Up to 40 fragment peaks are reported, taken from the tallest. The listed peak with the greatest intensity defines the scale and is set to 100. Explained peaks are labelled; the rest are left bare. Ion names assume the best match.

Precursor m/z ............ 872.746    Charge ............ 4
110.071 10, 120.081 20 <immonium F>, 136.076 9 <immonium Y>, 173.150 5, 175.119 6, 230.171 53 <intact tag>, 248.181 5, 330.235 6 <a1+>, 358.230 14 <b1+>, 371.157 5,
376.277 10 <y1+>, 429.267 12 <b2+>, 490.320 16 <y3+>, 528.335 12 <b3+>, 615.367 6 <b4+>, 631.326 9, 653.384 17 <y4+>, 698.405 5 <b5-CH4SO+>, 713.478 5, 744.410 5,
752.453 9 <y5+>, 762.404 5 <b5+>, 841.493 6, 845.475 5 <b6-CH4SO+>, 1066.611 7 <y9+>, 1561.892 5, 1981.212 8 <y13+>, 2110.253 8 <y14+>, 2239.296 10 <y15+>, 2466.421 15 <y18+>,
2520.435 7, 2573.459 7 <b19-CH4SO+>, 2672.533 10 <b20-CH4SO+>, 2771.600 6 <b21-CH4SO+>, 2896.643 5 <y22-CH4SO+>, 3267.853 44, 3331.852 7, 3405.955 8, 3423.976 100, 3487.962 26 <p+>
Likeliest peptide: (tmt)-QAVSM(ox)FLGAVEEAK(tmt)K(tmt)EGGTVVYGGK(tmt) 0.99
Chemical formula: C145[13C]16H263N33[15N]4O45S; Calculated mass: 3486.9568 Da; Share of listed intensity explained: 57%; Bonds covered: 14 of 24; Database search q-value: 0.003; Protein: Alpha-aminoadipic semialdehyde dehydrogenase (ALDH7A1, P49419); Protein positions: 376-400; Organism: Homo sapiens; Stretches of unproven order: F6-L7, G8-V10, A13-E16, G17-V20

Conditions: Organism(s): Homo sapiens. Sample conditions: strain: iPSC line with NKX2-1 GFP and SFTPC tdTomato reporters; material: iPSC-derived alveolar epithelial type 2 cells; genotype: doxycycline-inducible KRAS G12D in AAVS1; extract: whole proteome; tmt mix: doxycycline vs vehicle. enzyme=trypsin. The spectra were recorded on Q Exactive HF-X. Peaks come from MaxQuant's processed lists, in which most multiply charged fragments are given as 1+.